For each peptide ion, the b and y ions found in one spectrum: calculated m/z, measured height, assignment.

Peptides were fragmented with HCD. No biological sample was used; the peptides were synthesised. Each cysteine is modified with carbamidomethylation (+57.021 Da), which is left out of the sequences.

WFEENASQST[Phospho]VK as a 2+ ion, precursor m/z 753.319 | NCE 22
147.113 28 y1
246.181 6 y2
334.155 68 b2
427.195 5 y3
463.198 28 b3
514.227 19 y4
586.745 7 y10^2+
592.240 17 b4
642.286 7 y5
660.279 14 y11^2+
706.283 12 b5
729.318 53 y6
777.320 16 b6
800.355 31 y7
864.352 5 b7
914.398 42 y8
992.411 6 b8
1043.441 41 y9
1079.443 3 b9
1172.483 100 y10
1319.552 19 y11
1359.525 6 b11

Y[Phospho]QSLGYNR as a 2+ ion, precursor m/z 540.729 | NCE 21
175.119 3 y1
289.162 10 y2
372.096 68 b2
419.214 4 y7^2+
452.225 8 y3
459.128 10 b3
509.247 54 y4
572.212 3 b4
622.331 23 y5
629.233 2 b5
709.363 100 y6
792.296 3 b6

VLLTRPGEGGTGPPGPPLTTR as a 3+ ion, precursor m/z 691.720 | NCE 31
175.119 4 y1
213.160 28 b2
276.167 2 y2
294.179 2 y5^2+
326.244 2 b3
342.706 17 y6^2+
377.214 3 y3
419.743 19 y8^2+
427.292 2 b4
468.269 85 y9^2+
490.298 1 y4
496.780 5 y10^2+
541.304 1 b11^2+
569.814 4 b12^2+
583.393 14 b5
587.351 11 y5
618.341 4 b13^2+
684.404 30 y6
741.425 22 y7
745.884 7 y16^2+
823.934 4 y17^2+
838.478 100 y8
866.509 4 b8
874.458 17 y18^2+
923.531 2 b9
931.000 58 y19^2+
935.531 19 y9
980.552 4 b10
987.542 9 y20^2+
992.552 7 y10
1081.600 10 b11
1093.600 1 y11
1138.621 47 b12
1389.749 3 b15
1490.760 1 y16

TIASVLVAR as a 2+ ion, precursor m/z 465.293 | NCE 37
175.119 13 y1
215.139 21 b2
246.156 4 y2
286.176 3 b3
345.224 6 y3
458.309 14 y4
557.377 8 y5
644.409 27 y6
715.446 100 y7
828.530 2 y8

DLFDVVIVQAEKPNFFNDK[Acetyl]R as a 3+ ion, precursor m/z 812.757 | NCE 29
175.119 11 y1
229.118 57 b2
345.224 41 y2
376.187 14 b3
491.214 47 b4
540.267 15 y8^2+
590.282 38 b5
604.315 26 y9^2+
668.836 5 y10^2+
689.350 20 b6
704.354 25 y11^2+
721.363 10 y5
768.384 29 y12^2+
802.435 13 b7
817.918 71 y13^2+
868.431 4 y6
874.460 91 y14^2+
923.994 100 y15^2+
973.528 23 y16^2+
982.474 3 y7
1031.042 45 y17^2+
1079.527 98 y8
1104.576 29 y18^2+
1207.622 15 y9
1336.664 9 y10
1407.702 5 y11

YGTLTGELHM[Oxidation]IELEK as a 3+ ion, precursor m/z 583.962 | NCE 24
147.113 5 y1
221.092 29 b2
276.155 2 y2
322.140 20 b3
389.239 3 y3
435.224 3 b4
458.234 4 y7^2+
514.776 10 y8^2+
536.271 2 b5
579.297 2 y9^2+
607.808 37 y10^2+
631.366 3 y5
658.332 100 y11^2+
714.874 51 y12^2+
765.398 58 y13^2+
778.401 5 y6
793.908 79 y14^2+
915.460 5 y7
1028.544 1 y8
1214.609 1 y10
1315.656 1 y11

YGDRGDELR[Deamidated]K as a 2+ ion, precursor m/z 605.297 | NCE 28
147.113 98 y1
221.092 1 b2
304.198 11 y2
397.159 4 b7^2+
417.282 6 y3
437.741 9 y7^2+
453.701 5 b8^2+
492.220 4 b4
495.254 1 y8^2+
532.244 6 b9^2+
546.325 8 y4
664.269 35 b6
793.311 49 b7
906.395 100 b8
1063.480 22 b9